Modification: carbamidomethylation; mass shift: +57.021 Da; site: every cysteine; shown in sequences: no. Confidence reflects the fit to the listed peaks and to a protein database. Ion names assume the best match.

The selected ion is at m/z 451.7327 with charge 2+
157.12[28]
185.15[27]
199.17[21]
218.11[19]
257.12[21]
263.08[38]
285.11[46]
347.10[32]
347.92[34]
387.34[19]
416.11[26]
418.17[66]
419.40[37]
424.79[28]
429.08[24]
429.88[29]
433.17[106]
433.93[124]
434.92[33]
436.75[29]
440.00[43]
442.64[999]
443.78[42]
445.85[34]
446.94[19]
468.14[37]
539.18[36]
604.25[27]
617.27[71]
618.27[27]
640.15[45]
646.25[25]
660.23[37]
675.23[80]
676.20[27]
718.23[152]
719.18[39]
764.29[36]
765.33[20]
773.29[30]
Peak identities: 218.11 -> y2+ +AK; 347.10 -> y3+ +E; 418.17 -> y4+ +A; 646.25 -> y6+ +DL; 257.12 -> b2+ +QQ; 468.14 -> b4-NH3+; 539.18 -> b5-NH3+; 442.64 -> p-H2O++
Rank 1: QQDLAEAK
How sure: 98%
PTMs: none
Theoretical neutral mass: 901.4505 Da
Mass error: +0.4 ppm
Share of listed intensity explained: 47%
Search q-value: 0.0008
Protein match: Protein YqjC (yqjC, P42616)
Protein positions: 85-92
Species: Escherichia coli

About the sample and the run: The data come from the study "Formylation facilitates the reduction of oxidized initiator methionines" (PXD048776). The sample comes from Escherichia coli. Protein digestion was performed with trypsin. Spectra were acquired by CID fragmentation. Fragments were measured at unit resolution, so match them within 0.5 m/z.